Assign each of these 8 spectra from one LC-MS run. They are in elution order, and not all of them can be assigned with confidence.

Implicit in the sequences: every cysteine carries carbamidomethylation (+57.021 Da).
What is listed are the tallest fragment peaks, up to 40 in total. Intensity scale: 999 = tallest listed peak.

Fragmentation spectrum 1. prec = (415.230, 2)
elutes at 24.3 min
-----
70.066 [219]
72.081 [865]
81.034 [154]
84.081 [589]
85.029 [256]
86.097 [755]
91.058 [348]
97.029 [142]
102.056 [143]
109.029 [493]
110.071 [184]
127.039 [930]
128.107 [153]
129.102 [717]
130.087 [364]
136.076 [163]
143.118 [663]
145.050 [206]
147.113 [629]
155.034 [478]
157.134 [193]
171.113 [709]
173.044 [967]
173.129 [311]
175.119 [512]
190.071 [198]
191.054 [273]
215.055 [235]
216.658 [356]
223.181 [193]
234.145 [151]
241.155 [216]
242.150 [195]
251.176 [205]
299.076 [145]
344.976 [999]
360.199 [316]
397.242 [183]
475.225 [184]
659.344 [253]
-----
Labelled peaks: 175.119 -> y(1); 360.199 -> y(3); 475.225 -> y(4); 659.344 -> y(6); 171.113 -> b(2); 242.150 -> b(3); 143.118 -> a(2); 72.081 -> Imm-V; 86.097 -> Imm-L/I
Candidate: VAALN[+0.9840]GQR
Certainty: high, 99%
Taxon: Mus musculus

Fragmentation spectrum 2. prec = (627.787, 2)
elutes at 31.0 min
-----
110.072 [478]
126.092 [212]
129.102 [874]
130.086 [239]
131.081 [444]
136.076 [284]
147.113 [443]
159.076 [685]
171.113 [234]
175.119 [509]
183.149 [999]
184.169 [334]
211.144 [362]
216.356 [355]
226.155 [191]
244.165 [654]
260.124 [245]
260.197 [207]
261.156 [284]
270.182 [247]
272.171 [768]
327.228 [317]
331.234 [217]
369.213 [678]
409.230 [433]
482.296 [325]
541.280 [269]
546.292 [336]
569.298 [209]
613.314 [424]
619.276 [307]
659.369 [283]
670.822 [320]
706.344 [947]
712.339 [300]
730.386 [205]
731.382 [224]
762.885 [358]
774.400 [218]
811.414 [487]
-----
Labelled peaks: no ion series assigned
Candidate: none found

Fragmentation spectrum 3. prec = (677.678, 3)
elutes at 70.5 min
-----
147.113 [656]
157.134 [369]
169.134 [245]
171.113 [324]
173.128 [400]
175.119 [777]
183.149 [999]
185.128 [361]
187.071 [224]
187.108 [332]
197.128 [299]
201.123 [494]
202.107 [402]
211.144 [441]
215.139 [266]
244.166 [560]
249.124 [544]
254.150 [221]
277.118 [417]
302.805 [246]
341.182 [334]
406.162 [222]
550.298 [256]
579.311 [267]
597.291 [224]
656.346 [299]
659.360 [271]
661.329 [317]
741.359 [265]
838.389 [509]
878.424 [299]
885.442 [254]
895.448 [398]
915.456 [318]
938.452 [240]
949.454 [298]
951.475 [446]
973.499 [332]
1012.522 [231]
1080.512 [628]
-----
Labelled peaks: 147.113 -> y(1); 741.359 -> y(7); 878.424 -> y(8); 949.454 -> y(9); 661.329 -> y(13)²⁺; 211.144 -> b(2); 597.291 -> b(6); 277.118 -> y(2)-NH3; 183.149 -> a(2); 656.346 -> parent-CH4SO³⁺
Candidate: PLGEEALSSVVAHSAFAAM[+15.9949]K
Certainty: fairly high, 90%
Taxon: Mus musculus

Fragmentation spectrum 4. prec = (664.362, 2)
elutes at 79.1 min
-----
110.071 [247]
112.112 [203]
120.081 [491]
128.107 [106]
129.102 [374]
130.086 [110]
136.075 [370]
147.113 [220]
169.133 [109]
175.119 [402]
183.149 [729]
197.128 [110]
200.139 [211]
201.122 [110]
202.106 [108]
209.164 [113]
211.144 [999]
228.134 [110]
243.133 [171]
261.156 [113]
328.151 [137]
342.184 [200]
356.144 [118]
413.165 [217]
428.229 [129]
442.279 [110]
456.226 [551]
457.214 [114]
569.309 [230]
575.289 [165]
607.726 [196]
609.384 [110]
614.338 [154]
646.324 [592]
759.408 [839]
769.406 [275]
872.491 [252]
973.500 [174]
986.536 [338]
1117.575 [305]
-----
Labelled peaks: 175.119 -> y(1); 575.289 -> y(5); 646.324 -> y(6); 759.408 -> y(7); 872.491 -> y(8); 986.536 -> y(9); 1117.575 -> y(10); 211.144 -> b(2); 342.184 -> b(3); 456.226 -> b(4); 569.309 -> b(5); 112.112 -> a(1); 183.149 -> a(2); 428.229 -> a(4); 200.139 -> int. NI-CO; 228.134 -> int. NI
Candidate: [+26.0157]-LAMNILAQNASR
Certainty: fairly high, 90%
Taxon: Mus musculus

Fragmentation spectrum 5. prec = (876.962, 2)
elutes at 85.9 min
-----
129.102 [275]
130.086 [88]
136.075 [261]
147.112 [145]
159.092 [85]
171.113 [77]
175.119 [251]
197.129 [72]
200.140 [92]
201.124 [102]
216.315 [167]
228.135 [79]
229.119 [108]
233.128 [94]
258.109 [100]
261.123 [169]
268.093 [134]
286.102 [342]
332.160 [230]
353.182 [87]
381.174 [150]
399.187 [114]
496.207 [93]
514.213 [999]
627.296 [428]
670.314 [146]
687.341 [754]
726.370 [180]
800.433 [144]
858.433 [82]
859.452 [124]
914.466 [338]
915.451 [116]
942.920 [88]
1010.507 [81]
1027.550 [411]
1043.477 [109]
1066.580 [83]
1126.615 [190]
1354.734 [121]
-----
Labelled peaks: 147.112 -> y(1); 687.341 -> y(6); 800.433 -> y(7); 914.466 -> y(8); 1027.550 -> y(9); 1126.615 -> y(10); 1354.734 -> y(12); 286.102 -> b(3); 399.187 -> b(4); 514.213 -> b(5); 627.296 -> b(6); 726.370 -> b(7); 1066.580 -> b(10); 129.102 -> y(1)-H2O; 130.086 -> y(1)-NH3; 670.314 -> y(6)-NH3; 268.093 -> b(3)-H2O; 381.174 -> b(4)-H2O; 496.207 -> b(5)-H2O; 258.109 -> a(3); 200.140 -> int. IN-CO; 201.124 -> int. SI; 228.135 -> int. IN; 229.119 -> int. ID
Candidate: [+26.0157]-DGSIDLVINLPNNNTK
Certainty: fairly high, 85%
Other contenders: something else, very low, 15%
Taxon: Mus musculus

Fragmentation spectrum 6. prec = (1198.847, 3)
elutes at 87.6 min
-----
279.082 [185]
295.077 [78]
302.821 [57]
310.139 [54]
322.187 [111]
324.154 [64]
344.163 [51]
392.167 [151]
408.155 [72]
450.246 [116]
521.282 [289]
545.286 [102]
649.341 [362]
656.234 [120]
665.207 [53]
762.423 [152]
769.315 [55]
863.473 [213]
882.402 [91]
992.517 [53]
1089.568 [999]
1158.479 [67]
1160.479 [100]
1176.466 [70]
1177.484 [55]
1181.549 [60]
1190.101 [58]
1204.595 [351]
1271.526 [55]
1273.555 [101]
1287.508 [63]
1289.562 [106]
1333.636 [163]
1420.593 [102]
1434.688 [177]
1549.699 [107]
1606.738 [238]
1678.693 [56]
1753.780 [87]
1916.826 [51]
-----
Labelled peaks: 322.187 -> y(2); 450.246 -> y(3); 521.282 -> y(4); 649.341 -> y(5); 762.423 -> y(6); 863.473 -> y(7); 992.517 -> y(8); 1089.568 -> y(9); 545.286 -> y(9)²⁺; 1204.595 -> y(10); 1333.636 -> y(11); 1434.688 -> y(12); 1549.699 -> y(13); 1606.738 -> y(14); 1753.780 -> y(15); 1916.826 -> y(16); 295.077 -> b(2); 408.155 -> b(3); 1176.466 -> b(10); 1289.562 -> b(11); 1420.593 -> b(12); 1678.693 -> b(14); 324.154 -> int. PPE; 656.234 -> int. PPECGD
Candidate: M[+31.9898]MLPPECGDLLMEEYM[+15.9949]GDTEDPETLQAQFR
Certainty: low, 45%
Other contenders: MM[+31.9898]LPPECGDLLMEEYM[+15.9949]GDTEDPETLQAQFR, low, 40%
Localization is not certain.
Taxon: Mus musculus

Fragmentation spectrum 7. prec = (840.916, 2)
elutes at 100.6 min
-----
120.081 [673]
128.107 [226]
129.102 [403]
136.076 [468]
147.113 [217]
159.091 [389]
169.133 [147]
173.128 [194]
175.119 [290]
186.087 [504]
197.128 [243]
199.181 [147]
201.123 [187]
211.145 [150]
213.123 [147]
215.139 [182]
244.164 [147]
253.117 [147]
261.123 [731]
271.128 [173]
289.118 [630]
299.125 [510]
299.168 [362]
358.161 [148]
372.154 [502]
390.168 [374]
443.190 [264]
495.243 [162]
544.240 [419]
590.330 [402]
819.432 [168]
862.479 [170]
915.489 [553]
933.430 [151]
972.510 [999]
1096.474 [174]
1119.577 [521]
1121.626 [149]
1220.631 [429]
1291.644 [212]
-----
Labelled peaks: 175.119 -> y(1); 590.330 -> y(5); 915.489 -> y(8); 972.510 -> y(9); 1119.577 -> y(10); 1220.631 -> y(11); 289.118 -> b(2); 390.168 -> b(3); 372.154 -> b(3)-H2O; 443.190 -> b(4)-H2O; 544.240 -> b(5)-H2O; 261.123 -> a(2); 173.128 -> int. SL-CO; 201.123 -> int. SL; 211.145 -> int. PL; 120.081 -> Imm-F
Candidate: [+26.0157]-DFTATFGPLDSLNTR
Certainty: fairly high, 85%
Other contenders: something else, very low, 15%

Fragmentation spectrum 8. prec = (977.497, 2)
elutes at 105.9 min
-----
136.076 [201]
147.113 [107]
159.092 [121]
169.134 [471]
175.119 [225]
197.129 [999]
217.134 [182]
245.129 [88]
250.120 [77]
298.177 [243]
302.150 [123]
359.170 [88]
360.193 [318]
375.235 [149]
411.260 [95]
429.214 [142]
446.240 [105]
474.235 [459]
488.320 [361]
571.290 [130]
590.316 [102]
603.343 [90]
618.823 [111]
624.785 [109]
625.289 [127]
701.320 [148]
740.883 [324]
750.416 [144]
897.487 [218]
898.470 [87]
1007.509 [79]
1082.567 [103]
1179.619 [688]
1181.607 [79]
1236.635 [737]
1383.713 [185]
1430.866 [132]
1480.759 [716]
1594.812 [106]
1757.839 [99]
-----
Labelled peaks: 175.119 -> y(1); 375.235 -> y(3); 488.320 -> y(4); 603.343 -> y(5); 750.416 -> y(6); 897.487 -> y(7); 1082.567 -> y(9); 1179.619 -> y(10); 590.316 -> y(10)²⁺; 1236.635 -> y(11); 618.823 -> y(11)²⁺; 1383.713 -> y(12); 1480.759 -> y(13); 740.883 -> y(13)²⁺; 1594.812 -> y(14); 197.129 -> b(2); 360.193 -> b(3); 474.235 -> b(4); 571.290 -> b(5); 701.320 -> b(6)-NH3; 169.134 -> a(2); 446.240 -> a(4); 217.134 -> int. PF-CO; 245.129 -> int. PF; 302.150 -> int. PFG; 359.170 -> int. NPF; 136.076 -> Imm-Y
Candidate: [+26.0157]-VAYNPFGPGQFFDLSIR
Certainty: fairly high, 85%
Other contenders: something else, very low, 15%

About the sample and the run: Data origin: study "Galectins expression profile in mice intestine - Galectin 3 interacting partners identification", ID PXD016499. This sample is of Mus musculus origin. The sample: strain: C57BL/6; material: jejunum enterocytes. The sample was digested using trypsin. The method of fragmentation was HCD.